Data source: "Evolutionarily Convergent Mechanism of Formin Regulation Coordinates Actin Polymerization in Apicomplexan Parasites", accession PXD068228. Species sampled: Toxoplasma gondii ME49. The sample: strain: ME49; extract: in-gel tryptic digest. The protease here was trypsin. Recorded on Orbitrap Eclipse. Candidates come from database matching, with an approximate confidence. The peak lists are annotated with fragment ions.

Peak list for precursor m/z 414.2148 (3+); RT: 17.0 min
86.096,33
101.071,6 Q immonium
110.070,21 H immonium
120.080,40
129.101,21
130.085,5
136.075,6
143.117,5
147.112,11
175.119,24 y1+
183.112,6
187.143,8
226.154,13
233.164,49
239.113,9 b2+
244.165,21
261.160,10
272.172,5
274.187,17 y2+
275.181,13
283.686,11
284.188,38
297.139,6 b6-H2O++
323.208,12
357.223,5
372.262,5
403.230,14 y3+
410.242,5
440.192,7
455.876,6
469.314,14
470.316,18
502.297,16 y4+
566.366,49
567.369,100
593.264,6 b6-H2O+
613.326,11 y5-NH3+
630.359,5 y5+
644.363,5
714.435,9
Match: HTVDGTQVEVR
Confidence: 99%
Close rivals: none found
Formula: C51H85N17O19 | Calculated monoisotopic mass: 1239.6208 Da | Bonds covered: 6 of 10 | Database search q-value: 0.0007 | Species: Toxoplasma gondii | Measured neutral mass: 1239.623 Da